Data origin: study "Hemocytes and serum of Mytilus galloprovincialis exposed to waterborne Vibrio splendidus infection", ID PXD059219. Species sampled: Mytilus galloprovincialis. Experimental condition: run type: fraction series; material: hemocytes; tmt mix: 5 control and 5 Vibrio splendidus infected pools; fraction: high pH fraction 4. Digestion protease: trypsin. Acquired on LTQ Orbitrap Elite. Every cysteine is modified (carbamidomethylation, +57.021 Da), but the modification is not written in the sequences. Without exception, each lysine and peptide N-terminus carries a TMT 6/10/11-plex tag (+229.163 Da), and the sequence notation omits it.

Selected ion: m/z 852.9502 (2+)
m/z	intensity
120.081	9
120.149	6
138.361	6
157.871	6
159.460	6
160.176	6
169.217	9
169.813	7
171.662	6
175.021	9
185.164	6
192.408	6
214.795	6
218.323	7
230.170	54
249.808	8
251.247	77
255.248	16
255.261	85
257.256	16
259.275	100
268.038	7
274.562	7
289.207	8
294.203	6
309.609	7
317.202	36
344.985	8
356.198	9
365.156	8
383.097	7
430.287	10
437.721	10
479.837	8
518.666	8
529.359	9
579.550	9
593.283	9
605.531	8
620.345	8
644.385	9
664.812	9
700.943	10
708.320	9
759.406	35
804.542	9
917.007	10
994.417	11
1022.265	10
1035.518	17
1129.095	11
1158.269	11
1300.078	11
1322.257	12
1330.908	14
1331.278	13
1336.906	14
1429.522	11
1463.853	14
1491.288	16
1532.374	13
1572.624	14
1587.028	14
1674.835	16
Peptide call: SIVDDFEYMK [90%]
Elemental formula: C72[13C]8H123N13[15N]2O23S; Monoisotopic mass: 1703.8846 Da; Matched intensity: 20%; Backbone bonds with an ion: 6 of 9; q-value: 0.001; Organism: Mytilus galloprovincialis; Precursor neutral mass: 1703.886 Da; Order taken from the database: F6-E7, Y8-K10
Assignments:
317.202	b1+
430.287	b2+
529.359	b3+
644.385	b4+
759.406	b5+
1035.518	b7+
289.207	a1+
120.081	immonium F
230.170	tag ion